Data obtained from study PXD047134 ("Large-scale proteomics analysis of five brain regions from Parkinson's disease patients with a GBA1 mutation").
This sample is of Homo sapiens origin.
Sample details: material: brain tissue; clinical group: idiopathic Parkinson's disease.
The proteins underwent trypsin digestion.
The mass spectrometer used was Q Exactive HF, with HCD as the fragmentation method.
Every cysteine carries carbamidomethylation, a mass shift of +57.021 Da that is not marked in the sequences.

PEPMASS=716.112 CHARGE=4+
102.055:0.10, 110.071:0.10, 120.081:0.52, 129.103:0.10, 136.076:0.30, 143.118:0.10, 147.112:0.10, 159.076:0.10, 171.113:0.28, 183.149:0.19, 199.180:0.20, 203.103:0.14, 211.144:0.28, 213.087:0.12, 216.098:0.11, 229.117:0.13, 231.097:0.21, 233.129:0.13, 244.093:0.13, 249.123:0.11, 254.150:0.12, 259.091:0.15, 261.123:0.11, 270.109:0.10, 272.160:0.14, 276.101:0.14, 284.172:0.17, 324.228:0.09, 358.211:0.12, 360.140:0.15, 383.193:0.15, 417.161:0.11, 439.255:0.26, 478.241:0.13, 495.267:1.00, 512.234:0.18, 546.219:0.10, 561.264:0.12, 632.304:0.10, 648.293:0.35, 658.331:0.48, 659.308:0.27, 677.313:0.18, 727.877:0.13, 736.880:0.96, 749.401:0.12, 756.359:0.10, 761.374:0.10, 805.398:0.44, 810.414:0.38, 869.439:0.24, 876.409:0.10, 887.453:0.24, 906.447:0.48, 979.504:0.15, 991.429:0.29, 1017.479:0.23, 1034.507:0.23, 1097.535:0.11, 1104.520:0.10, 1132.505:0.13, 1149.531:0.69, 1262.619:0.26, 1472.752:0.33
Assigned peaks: {"Imm-E": 102.055, "Imm-H": 110.071, "Imm-F": 120.081, "Imm-Y": 136.076, "a2": 199.180, "y4": 561.264, "y5": 648.293, "b13++": 749.401, "y6": 761.374, "y7": 876.409, "y8": 991.429, "y9": 1104.520}
Match: IIKDHLLEESTFAPYIDDLSEEQR [0.90]
Backbone bonds with an ion: 7 of 23 | Protein: Reticulon-1 (RTN1, Q16799) | Location: 249-272 | Taxon: Homo sapiens | Stretches of unproven order: I1-A13, P14-Y15, E21-R24
Probably co-isolated: LGTEEFPLIDQTFYPNHK, 3+, precursor 717.03. Ions: y1 147.112, b2 171.113, b3 272.160, y2 284.172, y4 495.267, y5 658.331, b6 677.313, y6 805.398, b8 887.453, y7 906.447, y8 1034.507, y9 1149.531, y10 1262.619, y12 1472.752